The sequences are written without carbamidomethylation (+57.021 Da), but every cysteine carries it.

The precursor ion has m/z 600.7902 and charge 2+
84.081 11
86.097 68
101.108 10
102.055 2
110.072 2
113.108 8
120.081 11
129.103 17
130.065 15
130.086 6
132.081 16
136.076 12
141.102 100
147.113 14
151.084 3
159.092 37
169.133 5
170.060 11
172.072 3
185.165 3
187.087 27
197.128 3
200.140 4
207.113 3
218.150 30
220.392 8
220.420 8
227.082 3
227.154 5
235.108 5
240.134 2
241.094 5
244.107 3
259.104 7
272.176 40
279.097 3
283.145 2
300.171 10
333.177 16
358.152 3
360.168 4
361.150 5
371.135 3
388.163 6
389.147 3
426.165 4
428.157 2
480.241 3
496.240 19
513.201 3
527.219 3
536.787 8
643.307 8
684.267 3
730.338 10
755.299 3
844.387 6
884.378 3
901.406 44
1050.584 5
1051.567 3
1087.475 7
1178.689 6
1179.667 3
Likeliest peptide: LWGNSFYDAK
Estimated confidence: 99%
Intensity explained: 60%; Cleavages seen: 9 of 9; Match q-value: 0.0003; Protein: Elongation factor 2 (PF3D7_1451100, Q8IKW5); Location: 238-247; Species: Plasmodium falciparum; Neutral mass: 1199.566 Da; Residues whose order the peaks leave open: none
Fragment annotation: 86.097 -> immonium L/I; 901.406 -> y8; 272.176 -> a2; 159.092 -> immonium W; 218.150 -> y2; 496.240 -> y4; 129.103 -> y1-H2O; 333.177 -> y3; 147.113 -> y1; 136.076 -> immonium Y; 84.081 -> immonium K-NH3; 120.081 -> immonium F; 300.171 -> b2; 101.108 -> immonium K; 730.338 -> y6; 643.307 -> y5; 259.104 -> internal GNS; 1087.475 -> y9; 844.387 -> y7; 130.086 -> y1-NH3; 235.108 -> internal SF; 241.094 -> internal GNS-H2O; 200.140 -> y2-H2O; 426.165 -> internal FYD; 513.201 -> internal SFYD; 884.378 -> y8-NH3; 207.113 -> internal SF-CO; 244.107 -> internal WG; 279.097 -> internal YD; 358.152 -> internal WGN; 172.072 -> internal GN

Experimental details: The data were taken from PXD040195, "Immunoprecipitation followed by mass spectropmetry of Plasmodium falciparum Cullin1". The sample under study is from Plasmodium falciparum 3D7. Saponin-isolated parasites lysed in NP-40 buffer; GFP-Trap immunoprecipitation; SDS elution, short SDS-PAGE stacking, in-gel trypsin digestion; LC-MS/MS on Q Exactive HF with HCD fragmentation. Conditions of this sample: material: parasite lysate (asexual erythrocytic stages); genotype: GFP-expressing control; treatment: GFP-Trap immunoprecipitation; time: asynchronous culture; medium: RPMI 1640-albumax with human erythrocytes; extract: GFP-Trap eluate, in-gel tryptic digest. The enzyme used for digestion was trypsin. MS2 spectra: HCD, acquired on Q Exactive HF.